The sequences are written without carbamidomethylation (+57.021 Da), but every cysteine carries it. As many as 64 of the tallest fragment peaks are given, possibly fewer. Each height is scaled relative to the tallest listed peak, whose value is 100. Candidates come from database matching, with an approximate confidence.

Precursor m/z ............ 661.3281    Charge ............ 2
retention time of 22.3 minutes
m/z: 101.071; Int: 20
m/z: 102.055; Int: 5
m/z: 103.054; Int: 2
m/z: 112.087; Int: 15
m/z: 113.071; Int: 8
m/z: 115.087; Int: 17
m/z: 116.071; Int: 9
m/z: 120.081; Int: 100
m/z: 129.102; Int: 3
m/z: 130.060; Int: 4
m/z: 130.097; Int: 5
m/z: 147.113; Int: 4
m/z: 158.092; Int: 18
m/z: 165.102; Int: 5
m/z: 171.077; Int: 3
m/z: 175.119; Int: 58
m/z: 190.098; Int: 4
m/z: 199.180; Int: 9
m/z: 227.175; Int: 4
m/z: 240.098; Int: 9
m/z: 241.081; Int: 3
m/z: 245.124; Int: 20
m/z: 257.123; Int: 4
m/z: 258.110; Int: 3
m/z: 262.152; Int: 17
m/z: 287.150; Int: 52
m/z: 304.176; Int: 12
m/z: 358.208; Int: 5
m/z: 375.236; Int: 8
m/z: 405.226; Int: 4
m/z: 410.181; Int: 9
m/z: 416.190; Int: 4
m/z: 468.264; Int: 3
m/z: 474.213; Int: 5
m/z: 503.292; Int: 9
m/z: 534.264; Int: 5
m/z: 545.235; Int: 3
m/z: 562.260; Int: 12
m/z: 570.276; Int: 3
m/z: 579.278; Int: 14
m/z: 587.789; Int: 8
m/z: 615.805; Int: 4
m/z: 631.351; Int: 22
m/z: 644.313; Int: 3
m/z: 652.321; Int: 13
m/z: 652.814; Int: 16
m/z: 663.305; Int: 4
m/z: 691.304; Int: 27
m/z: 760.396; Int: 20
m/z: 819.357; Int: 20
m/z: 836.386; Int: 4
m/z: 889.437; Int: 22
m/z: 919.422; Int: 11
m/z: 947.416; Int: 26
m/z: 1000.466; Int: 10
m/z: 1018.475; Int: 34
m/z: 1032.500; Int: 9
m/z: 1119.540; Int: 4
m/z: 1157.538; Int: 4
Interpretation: FREEEQQLSR - 0.99
Mods: none
Formula: C55H88N18O20
Intensity explained: 86%
Cleavages seen: 9 of 9
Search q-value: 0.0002
Taxon: Homo sapiens
Observed mass: 1320.642 Da
Fragment matches:
m/z: 101.071; Int: 20 = imm Q
m/z: 102.055; Int: 5 = imm E
m/z: 103.054; Int: 2 = ?
m/z: 112.087; Int: 15 = imm R-NH3
m/z: 113.071; Int: 8 = ?
m/z: 115.087; Int: 17 = ?
m/z: 116.071; Int: 9 = ?
m/z: 120.081; Int: 100 = imm F
m/z: 129.102; Int: 3 = ?
m/z: 130.060; Int: 4 = ?
m/z: 130.097; Int: 5 = ?
m/z: 147.113; Int: 4 = ?
m/z: 158.092; Int: 18 = y1-NH3
m/z: 165.102; Int: 5 = ?
m/z: 171.077; Int: 3 = ?
m/z: 175.119; Int: 58 = y1
m/z: 190.098; Int: 4 = ?
m/z: 199.180; Int: 9 = ?
m/z: 227.175; Int: 4 = ?
m/z: 240.098; Int: 9 = int. EQ-H2O
m/z: 241.081; Int: 3 = ?
m/z: 245.124; Int: 20 = y2-NH3
m/z: 257.123; Int: 4 = int. QQ
m/z: 258.110; Int: 3 = int. EQ
m/z: 262.152; Int: 17 = y2
m/z: 287.150; Int: 52 = b2-NH3
m/z: 304.176; Int: 12 = b2
m/z: 358.208; Int: 5 = y3-NH3
m/z: 375.236; Int: 8 = y3
m/z: 405.226; Int: 4 = a3
m/z: 410.181; Int: 9 = b6++
m/z: 416.190; Int: 4 = b3-NH3
m/z: 468.264; Int: 3 = ?
m/z: 474.213; Int: 5 = b7++
m/z: 503.292; Int: 9 = y4
m/z: 534.264; Int: 5 = a4
m/z: 545.235; Int: 3 = b4-NH3
m/z: 562.260; Int: 12 = b4
m/z: 570.276; Int: 3 = ?
m/z: 579.278; Int: 14 = y9-NH3++
m/z: 587.789; Int: 8 = y9++
m/z: 615.805; Int: 4 = ?
m/z: 631.351; Int: 22 = y5
m/z: 644.313; Int: 3 = ?
m/z: 652.321; Int: 13 = parent-H2O++
m/z: 652.814; Int: 16 = parent-NH3++
m/z: 663.305; Int: 4 = a5
m/z: 691.304; Int: 27 = b5
m/z: 760.396; Int: 20 = y6
m/z: 819.357; Int: 20 = b6
m/z: 836.386; Int: 4 = ?
m/z: 889.437; Int: 22 = y7
m/z: 919.422; Int: 11 = a7
m/z: 947.416; Int: 26 = b7
m/z: 1000.466; Int: 10 = y8-H2O
m/z: 1018.475; Int: 34 = y8
m/z: 1032.500; Int: 9 = ?
m/z: 1119.540; Int: 4 = ?
m/z: 1157.538; Int: 4 = y9-NH3

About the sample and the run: In terms of species, the sample is from Homo sapiens. Sample conditions: material: skin, forearm (sun-exposed). Proteins were proteolysed with trypsin. Spectra from LTQ Orbitrap Velos.